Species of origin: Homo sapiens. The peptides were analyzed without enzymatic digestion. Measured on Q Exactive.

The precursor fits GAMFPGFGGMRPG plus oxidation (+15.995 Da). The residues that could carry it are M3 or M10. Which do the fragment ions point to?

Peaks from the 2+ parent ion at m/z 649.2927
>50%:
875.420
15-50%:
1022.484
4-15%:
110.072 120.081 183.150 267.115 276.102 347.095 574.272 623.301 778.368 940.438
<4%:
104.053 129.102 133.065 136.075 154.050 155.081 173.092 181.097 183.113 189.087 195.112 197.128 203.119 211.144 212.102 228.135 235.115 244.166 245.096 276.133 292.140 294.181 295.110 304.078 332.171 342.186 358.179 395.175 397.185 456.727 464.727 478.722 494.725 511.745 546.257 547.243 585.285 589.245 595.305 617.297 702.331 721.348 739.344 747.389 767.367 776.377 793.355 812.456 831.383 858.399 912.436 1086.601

It is on M3, making the peptide GAM(+15.99)FPGFGGMRPG. b3 at 276.102, y9 at 875.420 and y10 at 1022.484: consistent with M3, not with M10.

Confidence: 99%
Ions assigned:
173.09	y2 +PG
574.27	y6
721.35	y7 +F
778.37	y8 +G
875.42	y9 +P
1022.48	y10 +F
511.75	y10++
276.10	b3 +GAM(+15.99)
155.08	y2-H2O
858.40	y9-NH3
212.10	b3-CH4SO
617.30	parent-CH4SO++
267.12	M(+15.99)F-CO internal
295.11	M(+15.99)F internal
104.05	imm M
120.08	imm F